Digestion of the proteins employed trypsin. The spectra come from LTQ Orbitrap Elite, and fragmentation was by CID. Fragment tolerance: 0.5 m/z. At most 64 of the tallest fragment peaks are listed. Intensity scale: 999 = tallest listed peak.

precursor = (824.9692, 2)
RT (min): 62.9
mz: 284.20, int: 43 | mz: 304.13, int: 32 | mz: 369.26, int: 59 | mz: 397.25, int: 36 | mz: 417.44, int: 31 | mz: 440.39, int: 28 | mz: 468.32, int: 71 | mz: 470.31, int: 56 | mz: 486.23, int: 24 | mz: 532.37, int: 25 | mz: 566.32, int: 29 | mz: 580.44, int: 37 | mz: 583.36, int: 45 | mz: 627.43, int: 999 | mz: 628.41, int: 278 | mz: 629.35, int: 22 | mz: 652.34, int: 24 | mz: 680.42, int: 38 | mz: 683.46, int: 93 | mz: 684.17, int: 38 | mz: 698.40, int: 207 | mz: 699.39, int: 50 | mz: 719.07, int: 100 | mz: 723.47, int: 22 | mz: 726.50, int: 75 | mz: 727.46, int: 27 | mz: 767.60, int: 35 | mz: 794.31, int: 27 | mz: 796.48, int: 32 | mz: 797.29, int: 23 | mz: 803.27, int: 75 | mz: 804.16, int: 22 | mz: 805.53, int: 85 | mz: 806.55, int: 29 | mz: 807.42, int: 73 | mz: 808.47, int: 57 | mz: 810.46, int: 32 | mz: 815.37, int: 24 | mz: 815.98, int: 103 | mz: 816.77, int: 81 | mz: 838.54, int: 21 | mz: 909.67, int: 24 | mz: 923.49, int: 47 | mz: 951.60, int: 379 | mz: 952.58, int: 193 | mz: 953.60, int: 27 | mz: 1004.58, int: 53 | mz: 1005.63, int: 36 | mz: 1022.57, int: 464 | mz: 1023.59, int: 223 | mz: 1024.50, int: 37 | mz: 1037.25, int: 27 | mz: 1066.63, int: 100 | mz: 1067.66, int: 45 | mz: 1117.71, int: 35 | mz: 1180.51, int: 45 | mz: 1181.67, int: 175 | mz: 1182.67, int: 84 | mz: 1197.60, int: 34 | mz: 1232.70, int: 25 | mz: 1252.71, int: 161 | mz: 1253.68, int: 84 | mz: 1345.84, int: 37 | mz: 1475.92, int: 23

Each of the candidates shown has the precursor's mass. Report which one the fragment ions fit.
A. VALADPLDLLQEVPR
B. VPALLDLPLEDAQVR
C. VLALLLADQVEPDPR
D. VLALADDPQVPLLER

It is D, VLALADDPQVPLLER. The number of matched b and y ions is 5 for A, 1 for B, 5 for C and 19 for D.

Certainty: 99%
Annotation:
* 304.13 = y2+
* 627.43 = y5+
* 726.50 = y6+
* 951.60 = y8+
* 1066.63 = y9+
* 1181.67 = y10+
* 1252.71 = y11+
* 683.46 = y12++
* 719.07 = y13++
* 284.20 = b3+
* 397.25 = b4+
* 468.32 = b5+
* 583.36 = b6+
* 698.40 = b7+
* 923.49 = b9+
* 1022.57 = b10+
* 1232.70 = b12+
* 1345.84 = b13+
* 680.42 = b7-H2O+
* 1004.58 = b10-H2O+
* 369.26 = a4+
* 440.39 = a5+
* 815.98 = precursor-H2O++
* 628.41 = y5+ iso1
* 699.39 = b7+ iso1
* 727.46 = y6+ iso1
* 952.58 = y8+ iso1
* 1023.59 = b10+ iso1
* 1067.66 = y9+ iso1
* 1182.67 = y10+ iso1
* 1253.68 = y11+ iso1